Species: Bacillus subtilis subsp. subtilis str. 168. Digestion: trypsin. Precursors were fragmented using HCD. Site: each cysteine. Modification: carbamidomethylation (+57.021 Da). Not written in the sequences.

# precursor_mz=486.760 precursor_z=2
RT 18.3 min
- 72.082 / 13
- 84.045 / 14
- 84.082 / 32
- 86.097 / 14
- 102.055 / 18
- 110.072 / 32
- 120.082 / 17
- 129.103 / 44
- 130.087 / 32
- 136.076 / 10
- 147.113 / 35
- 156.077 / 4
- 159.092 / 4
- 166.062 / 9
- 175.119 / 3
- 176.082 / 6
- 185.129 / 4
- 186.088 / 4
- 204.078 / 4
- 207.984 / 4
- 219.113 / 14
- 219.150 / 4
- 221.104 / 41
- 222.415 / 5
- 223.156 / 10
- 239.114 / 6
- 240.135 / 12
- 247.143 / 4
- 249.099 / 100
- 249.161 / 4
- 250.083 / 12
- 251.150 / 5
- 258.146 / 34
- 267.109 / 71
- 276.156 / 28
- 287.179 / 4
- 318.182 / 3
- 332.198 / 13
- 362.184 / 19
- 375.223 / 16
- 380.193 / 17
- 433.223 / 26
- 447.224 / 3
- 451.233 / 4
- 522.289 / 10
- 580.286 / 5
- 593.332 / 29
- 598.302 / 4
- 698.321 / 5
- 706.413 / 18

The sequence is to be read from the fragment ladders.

The neutral mass of the precursor (m/z 486.760, 2+) is 971.505 Da.

In the y series, reading runs from the C-terminus and begins at water plus a proton (19.018):
y1 147.113: +128.095 = K
y2 276.156: +129.043 = E
y3 375.223: +99.067 = V
y4 522.289: +147.066 = F
y5 593.332: +71.043 = A
y6 706.413: +113.081 = L/I
Last y -> MH+ (whole peptide): 266.10 = a gap that fits E + H (order open)

b ladder (N-terminus first), start = proton (1.007):
b2 267.109: +266.102 = a gap that fits E + H (order open)
b3 380.193: +113.084 = L/I
b4 451.233: +71.040 = A
b5 598.302: +147.069 = F
Step from the last b ion to MH+ less water: 356.20 = an unassigned stretch

The steps fix [266.102]LAFVEK, where a mass stands for residues that they leave open. L is written for L/I.

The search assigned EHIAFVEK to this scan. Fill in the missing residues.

266.102 = EH (calculated 266.102)
Calculated mass 971.508 Da; observed 971.505 Da.

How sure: 0.99
Ions assigned: 249.099 = b2-H2O, 267.109 = b2, 129.103 = y1-H2O, 147.113 = y1, 258.146 = y2-H2O, 130.087 = y1-NH3, 110.072 = imm H, 84.082 = imm K-NH3, 593.332 = y5, 276.156 = y2, 433.223 = b4-H2O, 362.184 = b3-H2O, 102.055 = a1, 706.413 = y6, 120.082 = imm F, 380.193 = b3, 375.223 = y3, 219.113 = int. AF, 86.097 = imm L/I, 84.045 = imm E-H2O, 332.198 = int. IAF, 72.082 = imm V, 522.289 = y4, 223.156 = int. HI-CO, 239.114 = a2, 580.286 = b5-H2O, 251.150 = int. HI, 185.129 = int. IA, 451.233 = b4, 598.302 = b5, 247.143 = int. FV, 219.150 = int. FV-CO, 318.182 = int. AFV, 447.224 = int. AFVE